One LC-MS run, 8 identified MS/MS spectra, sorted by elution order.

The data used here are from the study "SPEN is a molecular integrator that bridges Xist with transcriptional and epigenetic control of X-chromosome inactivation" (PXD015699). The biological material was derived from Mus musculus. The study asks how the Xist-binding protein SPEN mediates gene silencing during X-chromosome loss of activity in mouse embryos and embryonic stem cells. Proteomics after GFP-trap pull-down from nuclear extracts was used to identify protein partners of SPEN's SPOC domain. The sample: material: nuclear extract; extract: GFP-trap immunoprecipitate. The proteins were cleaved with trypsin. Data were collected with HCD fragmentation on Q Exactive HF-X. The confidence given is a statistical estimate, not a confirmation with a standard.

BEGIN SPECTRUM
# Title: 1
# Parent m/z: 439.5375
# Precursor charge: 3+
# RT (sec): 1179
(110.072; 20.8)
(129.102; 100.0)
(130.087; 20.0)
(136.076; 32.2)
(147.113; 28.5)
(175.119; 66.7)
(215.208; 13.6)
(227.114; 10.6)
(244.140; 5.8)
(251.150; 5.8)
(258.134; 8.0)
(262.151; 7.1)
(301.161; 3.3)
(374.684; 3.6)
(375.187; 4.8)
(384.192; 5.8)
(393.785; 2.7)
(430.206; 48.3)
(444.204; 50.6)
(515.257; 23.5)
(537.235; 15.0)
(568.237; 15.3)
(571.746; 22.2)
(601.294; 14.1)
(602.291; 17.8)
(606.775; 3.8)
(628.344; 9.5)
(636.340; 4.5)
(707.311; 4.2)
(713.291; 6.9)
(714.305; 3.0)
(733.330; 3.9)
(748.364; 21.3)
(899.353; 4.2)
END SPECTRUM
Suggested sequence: SRGEYRDYDR
Confidence: 99%
Alternative assignments: n/a
Modifications: none
Calculated mass: 1315.5905 Da
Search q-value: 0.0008
Species: Mus musculus
Ions assigned:
136.076,Y immonium
175.119,y1+
227.114,b2-NH3+
244.140,b2+
301.161,b3+
375.187,b6++
430.206,b4+
444.204,y6++
537.235,y8++
568.237,y4+
571.746,b9++
606.775,y9-NH3++
707.311,y5-NH3+

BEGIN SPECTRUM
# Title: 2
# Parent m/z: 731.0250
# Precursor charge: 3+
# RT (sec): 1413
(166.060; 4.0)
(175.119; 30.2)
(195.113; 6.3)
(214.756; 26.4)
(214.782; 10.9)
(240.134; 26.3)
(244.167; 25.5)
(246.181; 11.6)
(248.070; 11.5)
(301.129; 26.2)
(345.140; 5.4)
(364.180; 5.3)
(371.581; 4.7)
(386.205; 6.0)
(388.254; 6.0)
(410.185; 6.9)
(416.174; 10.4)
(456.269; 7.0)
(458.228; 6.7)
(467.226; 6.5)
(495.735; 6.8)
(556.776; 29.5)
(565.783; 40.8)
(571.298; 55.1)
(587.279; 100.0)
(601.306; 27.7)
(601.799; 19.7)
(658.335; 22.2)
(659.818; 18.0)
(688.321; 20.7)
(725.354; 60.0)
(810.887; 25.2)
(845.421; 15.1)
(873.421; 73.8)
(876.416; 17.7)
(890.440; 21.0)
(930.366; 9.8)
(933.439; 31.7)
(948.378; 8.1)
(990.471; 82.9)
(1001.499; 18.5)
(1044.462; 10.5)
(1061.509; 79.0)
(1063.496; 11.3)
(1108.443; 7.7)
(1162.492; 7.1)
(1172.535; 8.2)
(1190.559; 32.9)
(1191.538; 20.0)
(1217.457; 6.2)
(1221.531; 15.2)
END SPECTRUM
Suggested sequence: RLWDSSQKEAGGSGGNNGSRK
Confidence: 90%
Alternative assignments: n/a
Modifications: none
Calculated mass: 2190.0526 Da
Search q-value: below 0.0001
Species: Mus musculus
Ions assigned:
364.180,b6-H2O++
386.205,internal-QKE
456.269,b3+
458.228,y10-H2O++
467.226,y10++
495.735,y11++
556.776,b9-H2O++
565.783,b9++
571.298,b4+
601.306,b10++
658.335,b5+
659.818,y14++
725.354,parent-NH3+++
810.887,y17++
845.421,a7+
873.421,b7+
876.416,y9+
933.439,y10+
990.471,y11+
1001.499,b8+
1044.462,y12-NH3+
1061.509,y12+
1172.535,y13-H2O+
1190.559,y13+

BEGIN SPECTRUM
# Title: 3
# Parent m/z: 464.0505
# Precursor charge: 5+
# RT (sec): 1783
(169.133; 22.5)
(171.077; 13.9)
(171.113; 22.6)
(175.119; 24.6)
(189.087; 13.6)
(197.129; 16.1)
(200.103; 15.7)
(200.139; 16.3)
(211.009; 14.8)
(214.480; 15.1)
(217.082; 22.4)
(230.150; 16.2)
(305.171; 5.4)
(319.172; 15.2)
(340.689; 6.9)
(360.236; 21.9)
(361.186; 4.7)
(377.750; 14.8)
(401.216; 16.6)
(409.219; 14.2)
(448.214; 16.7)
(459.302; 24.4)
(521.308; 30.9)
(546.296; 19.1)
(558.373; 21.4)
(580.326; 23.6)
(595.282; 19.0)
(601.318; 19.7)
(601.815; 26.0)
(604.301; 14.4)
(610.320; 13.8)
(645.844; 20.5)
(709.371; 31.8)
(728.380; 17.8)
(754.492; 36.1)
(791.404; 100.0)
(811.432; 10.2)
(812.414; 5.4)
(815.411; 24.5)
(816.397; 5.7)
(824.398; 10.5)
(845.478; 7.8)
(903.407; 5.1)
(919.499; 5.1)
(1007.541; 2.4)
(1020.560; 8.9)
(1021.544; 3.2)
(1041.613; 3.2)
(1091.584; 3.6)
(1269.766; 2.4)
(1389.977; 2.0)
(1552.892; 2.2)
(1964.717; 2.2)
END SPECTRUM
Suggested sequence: MSSVKEEQDIKPVIKDEKGR
Confidence: 90%
Alternative assignments: n/a
Modifications: none
Calculated mass: 2315.2155 Da
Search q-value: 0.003
Species: Mus musculus
Ions assigned:
175.119,y1+
360.236,y3+
521.308,y9++
604.301,y5+
845.478,y7+
1041.613,y9+
Likely co-fragmented peptide: SQKPAPAAPAKPGTSTAPVVVGKR/5 at m/z 463.87, with y4+ 459.302, y5+ 558.373, y7+ 754.492, b10+ 919.499

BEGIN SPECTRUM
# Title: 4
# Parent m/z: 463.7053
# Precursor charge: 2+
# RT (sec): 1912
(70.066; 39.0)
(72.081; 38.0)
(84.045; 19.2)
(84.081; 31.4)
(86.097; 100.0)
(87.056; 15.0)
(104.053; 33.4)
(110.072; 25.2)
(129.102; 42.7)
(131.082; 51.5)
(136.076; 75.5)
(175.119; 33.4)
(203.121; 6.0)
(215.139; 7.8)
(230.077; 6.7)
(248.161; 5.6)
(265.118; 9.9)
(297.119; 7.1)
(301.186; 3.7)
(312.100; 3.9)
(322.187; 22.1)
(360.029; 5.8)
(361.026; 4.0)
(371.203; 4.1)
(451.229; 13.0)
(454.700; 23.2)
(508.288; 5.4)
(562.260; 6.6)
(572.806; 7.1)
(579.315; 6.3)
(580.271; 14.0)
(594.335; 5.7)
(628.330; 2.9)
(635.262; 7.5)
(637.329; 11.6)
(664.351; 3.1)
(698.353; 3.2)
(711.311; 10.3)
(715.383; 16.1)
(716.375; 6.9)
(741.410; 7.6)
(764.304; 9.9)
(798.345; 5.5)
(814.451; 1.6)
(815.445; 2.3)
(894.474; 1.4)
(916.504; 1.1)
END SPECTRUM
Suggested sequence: QSMEEFR
Confidence: 99%
Alternative assignments: n/a
Modifications: none
Calculated mass: 925.3964 Da
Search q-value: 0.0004
Species: Mus musculus
Ions assigned:
84.045,E-H2O immonium
104.053,M immonium
175.119,y1+
322.187,y2+
451.229,y3+
454.700,parent-H2O++
562.260,y4-H2O+
580.271,y4+
711.311,y5+
798.345,y6+

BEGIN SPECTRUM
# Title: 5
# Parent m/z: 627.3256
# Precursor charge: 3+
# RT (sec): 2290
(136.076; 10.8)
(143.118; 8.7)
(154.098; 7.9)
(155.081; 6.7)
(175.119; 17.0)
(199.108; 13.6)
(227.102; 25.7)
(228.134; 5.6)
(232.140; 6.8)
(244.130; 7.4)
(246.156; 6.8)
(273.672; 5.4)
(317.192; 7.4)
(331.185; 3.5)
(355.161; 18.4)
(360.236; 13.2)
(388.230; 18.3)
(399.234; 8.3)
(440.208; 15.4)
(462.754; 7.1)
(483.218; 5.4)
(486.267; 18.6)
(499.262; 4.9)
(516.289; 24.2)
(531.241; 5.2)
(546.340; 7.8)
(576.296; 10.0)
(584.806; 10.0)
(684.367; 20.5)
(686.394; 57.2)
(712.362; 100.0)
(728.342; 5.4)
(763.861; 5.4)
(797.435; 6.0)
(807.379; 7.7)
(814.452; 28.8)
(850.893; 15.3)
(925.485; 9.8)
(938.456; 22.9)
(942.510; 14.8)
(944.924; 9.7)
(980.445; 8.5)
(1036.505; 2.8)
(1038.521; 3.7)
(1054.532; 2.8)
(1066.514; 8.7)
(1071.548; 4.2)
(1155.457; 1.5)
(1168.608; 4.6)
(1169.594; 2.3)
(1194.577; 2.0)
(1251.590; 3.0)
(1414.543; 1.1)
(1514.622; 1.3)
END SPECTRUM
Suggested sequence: RLESPEPEQQGLQAAAR
Confidence: 99%
Alternative assignments: n/a
Modifications: none
Calculated mass: 1878.9548 Da
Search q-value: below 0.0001
Species: Mus musculus
Ions assigned:
175.119,y1+
199.108,internal-PE-CO
227.102,internal-PE
246.156,y2+
317.192,y3+
355.161,internal-PEQ
388.230,y4+
399.234,b3+
483.218,internal-PEQQ
486.267,b4+
499.262,y5-NH3+
516.289,y5+
576.296,y11-NH3++
584.806,y11++
684.367,a6+
686.394,y7+
712.362,b6+
814.452,y8+
925.485,y9-NH3+
938.456,b8+
942.510,y9+
1038.521,a9+
1054.532,y10-NH3+
1066.514,b9+
1071.548,y10+
1168.608,y11+
1194.577,b10+
1251.590,b11+

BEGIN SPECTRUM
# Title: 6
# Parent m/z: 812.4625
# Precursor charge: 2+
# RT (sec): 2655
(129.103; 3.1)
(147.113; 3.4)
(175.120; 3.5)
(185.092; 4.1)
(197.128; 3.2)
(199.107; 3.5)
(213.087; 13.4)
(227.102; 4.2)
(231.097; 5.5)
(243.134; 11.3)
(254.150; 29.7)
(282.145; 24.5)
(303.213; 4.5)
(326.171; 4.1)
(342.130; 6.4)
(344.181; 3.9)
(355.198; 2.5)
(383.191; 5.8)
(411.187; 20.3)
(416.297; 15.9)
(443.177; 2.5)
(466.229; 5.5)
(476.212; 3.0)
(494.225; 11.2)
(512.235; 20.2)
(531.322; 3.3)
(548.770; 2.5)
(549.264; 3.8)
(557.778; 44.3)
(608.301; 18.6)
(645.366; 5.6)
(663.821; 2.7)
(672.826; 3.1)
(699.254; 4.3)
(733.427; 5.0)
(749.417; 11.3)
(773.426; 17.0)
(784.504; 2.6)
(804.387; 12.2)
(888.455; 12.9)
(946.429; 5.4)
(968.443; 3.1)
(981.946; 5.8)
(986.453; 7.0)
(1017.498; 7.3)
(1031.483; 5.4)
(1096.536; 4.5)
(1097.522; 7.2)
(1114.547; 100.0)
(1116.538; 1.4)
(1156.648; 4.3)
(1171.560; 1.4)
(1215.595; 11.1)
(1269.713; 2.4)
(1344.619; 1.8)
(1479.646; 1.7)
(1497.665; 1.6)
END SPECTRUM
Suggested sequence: SAPVINNGSPTILGKR
Confidence: 90%
Alternative assignments: n/a
Modifications: none
Calculated mass: 1622.9104 Da
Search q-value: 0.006
Species: Mus musculus
Ions assigned:
175.120,y1+
303.213,y2+
355.198,b4+
733.427,y14++
784.504,y7+
1156.648,y11+
1269.713,y12+

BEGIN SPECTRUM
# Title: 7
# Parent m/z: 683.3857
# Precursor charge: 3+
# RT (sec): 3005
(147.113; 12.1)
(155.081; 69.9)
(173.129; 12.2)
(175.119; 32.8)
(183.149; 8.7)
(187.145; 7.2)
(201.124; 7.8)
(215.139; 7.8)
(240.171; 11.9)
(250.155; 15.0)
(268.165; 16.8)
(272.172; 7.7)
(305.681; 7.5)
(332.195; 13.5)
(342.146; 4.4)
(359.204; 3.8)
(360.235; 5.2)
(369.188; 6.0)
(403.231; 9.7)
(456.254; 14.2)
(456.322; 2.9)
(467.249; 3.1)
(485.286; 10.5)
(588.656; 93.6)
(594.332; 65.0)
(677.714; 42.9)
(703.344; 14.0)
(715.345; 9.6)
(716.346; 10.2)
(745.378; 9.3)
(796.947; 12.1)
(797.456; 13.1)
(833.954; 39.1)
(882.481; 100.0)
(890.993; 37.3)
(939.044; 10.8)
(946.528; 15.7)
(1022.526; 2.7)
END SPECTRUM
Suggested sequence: GPLPPLRPLSSTGYRPSPR
Confidence: 90%
Alternative assignments: n/a
Modifications: none
Calculated mass: 2047.1327 Da
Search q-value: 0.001
Species: Mus musculus
Ions assigned:
155.081,b2+
173.129,internal-LS-CO
175.119,y1+
201.124,internal-LS
240.171,a3+
250.155,b3-H2O+
268.165,b3+
272.172,y2+
359.204,y3+
456.254,y4+
467.249,y8++
594.332,y16+++
677.714,parent-NH3+++
796.947,b15++
833.954,y15-NH3++
882.481,y16-NH3++
890.993,y16++

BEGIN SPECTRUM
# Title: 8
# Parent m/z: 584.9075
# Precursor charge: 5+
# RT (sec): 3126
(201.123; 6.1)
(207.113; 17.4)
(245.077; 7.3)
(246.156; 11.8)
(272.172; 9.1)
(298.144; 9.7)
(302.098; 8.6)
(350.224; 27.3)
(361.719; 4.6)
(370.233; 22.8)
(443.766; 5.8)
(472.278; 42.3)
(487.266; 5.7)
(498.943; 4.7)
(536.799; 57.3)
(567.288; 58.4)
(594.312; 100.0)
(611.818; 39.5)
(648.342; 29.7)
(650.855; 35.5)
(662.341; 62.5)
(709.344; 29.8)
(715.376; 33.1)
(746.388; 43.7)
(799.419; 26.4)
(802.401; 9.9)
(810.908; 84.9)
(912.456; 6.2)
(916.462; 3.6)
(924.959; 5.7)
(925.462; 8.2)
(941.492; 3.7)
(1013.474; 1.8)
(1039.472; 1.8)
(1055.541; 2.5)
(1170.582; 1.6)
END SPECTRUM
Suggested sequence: NVRDEAGRPVQTPAEIDEGFPLTRPR
Confidence: 90%
Alternative assignments: n/a
Modifications: none
Calculated mass: 2919.4951 Da
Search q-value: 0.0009
Species: Mus musculus
Ions assigned:
245.077,internal-DE
272.172,y2+
302.098,internal-DEG
361.719,y6-NH3++
370.233,y6++
443.766,y7++
472.278,y8++
536.799,y9++
594.312,y10++
611.818,b11++
650.855,y11++
662.341,b12++
715.376,y12++
746.388,b14++
799.419,y14++
802.401,b15-NH3++
810.908,b15++
924.959,b17++
925.462,b17++ iso1
1170.582,y10-NH3+